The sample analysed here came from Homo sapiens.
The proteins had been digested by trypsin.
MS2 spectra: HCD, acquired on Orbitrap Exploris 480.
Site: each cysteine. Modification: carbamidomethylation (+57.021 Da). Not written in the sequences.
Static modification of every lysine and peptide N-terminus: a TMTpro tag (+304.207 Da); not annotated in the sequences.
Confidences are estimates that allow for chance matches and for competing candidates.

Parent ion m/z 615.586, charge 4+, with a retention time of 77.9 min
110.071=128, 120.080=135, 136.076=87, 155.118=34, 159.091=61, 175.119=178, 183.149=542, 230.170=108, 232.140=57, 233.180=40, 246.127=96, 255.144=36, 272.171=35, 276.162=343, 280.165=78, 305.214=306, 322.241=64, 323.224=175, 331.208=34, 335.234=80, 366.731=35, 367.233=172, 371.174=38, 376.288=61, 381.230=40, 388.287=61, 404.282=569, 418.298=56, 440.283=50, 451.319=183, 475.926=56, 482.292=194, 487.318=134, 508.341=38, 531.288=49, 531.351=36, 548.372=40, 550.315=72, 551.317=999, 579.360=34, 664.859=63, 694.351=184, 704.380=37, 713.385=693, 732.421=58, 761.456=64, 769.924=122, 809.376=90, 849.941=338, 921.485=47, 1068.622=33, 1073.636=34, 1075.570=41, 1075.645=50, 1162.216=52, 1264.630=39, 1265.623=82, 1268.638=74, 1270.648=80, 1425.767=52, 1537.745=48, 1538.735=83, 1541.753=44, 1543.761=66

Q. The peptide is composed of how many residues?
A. 16 residues long.

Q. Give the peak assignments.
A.
175.119	y1
232.140	y2
331.208	y3
531.288	y5
694.351	y6
809.376	y7
664.859	y9^2
1425.767	y10
713.385	y10^2
475.926	y10^3
769.924	y11^2
849.941	y12^2
404.282	b1
551.317	b2
761.456	b4
921.485	b5
704.380	y10-18^2
487.318	b2-64
376.288	a1
371.174	internal-PIC
732.421	internal-PSKD
136.076	imm Y
305.214	whole tag

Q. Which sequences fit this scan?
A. VM[Oxidation]PICLPSKDYAEVGR
Assignment confidence: confident, 99%

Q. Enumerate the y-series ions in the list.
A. y1, y2, y3, y5, y6, y7, y9, y10, y11 and y12.

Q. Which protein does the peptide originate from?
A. Haptoglobin (HP, P00738), residues 262 to 277.

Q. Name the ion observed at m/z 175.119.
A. m/z 175.119, ion y1, the last residue (R), charge 1+.

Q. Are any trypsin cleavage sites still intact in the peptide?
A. Missed cleavage count: 1; located after K9.